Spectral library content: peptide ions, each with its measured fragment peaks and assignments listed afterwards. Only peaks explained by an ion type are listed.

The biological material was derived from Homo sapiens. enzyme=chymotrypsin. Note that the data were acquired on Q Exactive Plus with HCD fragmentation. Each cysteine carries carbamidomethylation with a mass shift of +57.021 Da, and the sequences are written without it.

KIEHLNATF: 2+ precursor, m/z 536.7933
907.501	159 b8
889.495	119 b8-H2O
806.451	370 b7
789.423	148 b7-NH3
735.414	140 b6
718.390	142 b6-NH3
621.375	224 b5
528.283	91 p-NH3(2+)
527.789	103 p-H2O(2+)
508.287	268 b4
491.261	71 b4-NH3
454.254	211 b8(2+)
445.744	153 b8-NH3(2+)
445.248	198 b8-H2O(2+)
436.233	75 internal-HLNA
403.730	498 b7(2+)
395.217	273 b7-NH3(2+)
380.193	204 internal-IEH
368.211	599 b6(2+)
365.191	68 internal-HLN
359.698	338 b6-NH3(2+)
320.160	75 y3-H2O
267.134	596 y2
267.108	89 internal-EH
251.150	83 internal-HL
249.123	126 y2-H2O
249.097	69 internal-EH-H2O
228.134	88 internal-LN
186.087	74 internal-NA
173.092	163 internal-AT
166.086	999 y1
145.097	93 internal-AT-CO
120.081	846 imm. F
110.072	276 imm. H
Confidence: almost certain